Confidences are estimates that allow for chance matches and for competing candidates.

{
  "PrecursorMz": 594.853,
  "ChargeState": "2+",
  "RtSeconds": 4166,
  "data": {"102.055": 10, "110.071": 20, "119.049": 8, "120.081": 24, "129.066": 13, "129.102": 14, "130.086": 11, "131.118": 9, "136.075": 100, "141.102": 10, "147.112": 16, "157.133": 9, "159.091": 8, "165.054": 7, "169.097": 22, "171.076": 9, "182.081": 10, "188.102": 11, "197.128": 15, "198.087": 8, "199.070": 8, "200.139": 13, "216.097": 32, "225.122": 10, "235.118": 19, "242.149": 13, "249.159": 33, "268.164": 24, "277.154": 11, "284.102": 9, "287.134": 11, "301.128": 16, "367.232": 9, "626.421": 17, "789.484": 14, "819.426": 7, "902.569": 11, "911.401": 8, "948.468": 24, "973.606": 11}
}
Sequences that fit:
1) NTALYPAVVLK, confident
Molecular formula: C56H93N13O15
Matched intensity: 47%
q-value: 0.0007
From protein: ATP-dependent RNA helicase (Bm6864, A0A0K0JPY6)
Location: 221-231
Species: Brugia malayi
Neutral mass: 1187.691 Da
Peak annotations: y1-H2O = 129.102, y1-NH3 = 130.086, imm Y = 136.075, y1 = 147.112, a2 = 188.102, b2-H2O = 198.087, b2-NH3 = 199.070, b2 = 216.097, PAV internal = 268.164, b3 = 287.134, PAVV internal = 367.232, y6 = 626.421, y7 = 789.484, y8 = 902.569, y9 = 973.606

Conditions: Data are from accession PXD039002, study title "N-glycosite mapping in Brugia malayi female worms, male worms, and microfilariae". Taxonomy: Brugia malayi. Sample conditions: material: microfilariae; time: microfilariae; treatment: PNGase F deglycosylation in 18O water; extract: total tryptic peptides (no enrichment). The peptides come from proteins digested with trypsin. Spectra were acquired by HCD fragmentation; the instrument was Q Exactive.